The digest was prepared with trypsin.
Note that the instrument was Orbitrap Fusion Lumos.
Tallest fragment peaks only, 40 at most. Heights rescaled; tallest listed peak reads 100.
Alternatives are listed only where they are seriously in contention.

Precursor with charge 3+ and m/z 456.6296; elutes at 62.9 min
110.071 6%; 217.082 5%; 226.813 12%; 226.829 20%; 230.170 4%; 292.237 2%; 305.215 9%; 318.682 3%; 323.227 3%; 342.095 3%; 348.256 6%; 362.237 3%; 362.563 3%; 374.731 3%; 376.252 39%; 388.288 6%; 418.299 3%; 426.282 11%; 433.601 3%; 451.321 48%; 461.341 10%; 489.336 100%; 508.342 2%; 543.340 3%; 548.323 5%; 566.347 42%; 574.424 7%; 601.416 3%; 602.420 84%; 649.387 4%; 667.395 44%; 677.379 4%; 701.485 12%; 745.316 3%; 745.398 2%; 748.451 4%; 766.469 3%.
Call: [TMTpro]-ALIVTDK[TMTpro] [99%]
Modified residues: a TMTpro tag on the N-terminus and a TMTpro tag on K7
Elemental formula: C50[13C]14H112N10[15N]4O17
Calculated monoisotopic mass: 1366.8681 Da
Bonds covered: 6 of 6
Measured neutral mass: 1366.867 Da
Order not fixed by the main ion series: none
Marked peaks:
489.336 b(2)
602.420 b(3)
451.321 y(1)
667.395 y(3)
566.347 y(2)
376.252 b(1)
701.485 b(4)
461.341 a(2)
305.215 intact tag
574.424 a(3)
348.256 a(1)
217.082 int(TD)
748.451 y(4)-H2O
649.387 y(3)-H2O
766.469 y(4)
374.731 y(4)-H2O++